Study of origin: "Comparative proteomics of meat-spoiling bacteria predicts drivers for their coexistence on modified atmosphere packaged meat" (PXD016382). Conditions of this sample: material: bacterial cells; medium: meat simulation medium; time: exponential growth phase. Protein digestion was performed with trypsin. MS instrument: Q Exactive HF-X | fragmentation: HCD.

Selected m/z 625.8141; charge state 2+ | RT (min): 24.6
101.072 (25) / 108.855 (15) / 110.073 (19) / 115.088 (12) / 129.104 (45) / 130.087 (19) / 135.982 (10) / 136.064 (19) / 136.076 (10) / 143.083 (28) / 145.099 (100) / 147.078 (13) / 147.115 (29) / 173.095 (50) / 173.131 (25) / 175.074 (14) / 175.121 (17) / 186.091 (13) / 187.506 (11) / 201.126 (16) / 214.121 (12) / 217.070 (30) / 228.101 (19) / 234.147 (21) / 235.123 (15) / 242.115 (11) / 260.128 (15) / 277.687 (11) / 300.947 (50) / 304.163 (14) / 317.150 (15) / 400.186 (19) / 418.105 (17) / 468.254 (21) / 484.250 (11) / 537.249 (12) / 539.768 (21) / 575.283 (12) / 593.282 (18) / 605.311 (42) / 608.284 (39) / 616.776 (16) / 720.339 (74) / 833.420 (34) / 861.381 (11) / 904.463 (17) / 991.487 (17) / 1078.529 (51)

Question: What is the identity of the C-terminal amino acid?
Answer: Lysine, K.

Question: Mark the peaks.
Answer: 147.12 is y1 | 234.15 is y2 | 468.25 is y4 | 605.31 is y5 | 720.34 is y6 | 833.42 is y7 | 904.46 is y8 | 991.49 is y9 | 1078.53 is y10 | 539.77 is y10 2+ | 575.28 is y11 2+ | 173.10 is b2 | 260.13 is b3 | 129.10 is y1-H2O | 130.09 is y1-NH3 | 242.12 is b3-H2O | 400.19 is b5-H2O | 145.10 is a2 | 147.08 is internal SS-CO | 175.07 is internal SS | 317.15 is internal ASSA | 110.07 is imm. H | 136.08 is imm. Y

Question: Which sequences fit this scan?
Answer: TASSAIDHAYSK
ID confidence: 99%

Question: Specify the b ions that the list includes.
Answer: b2 and b3.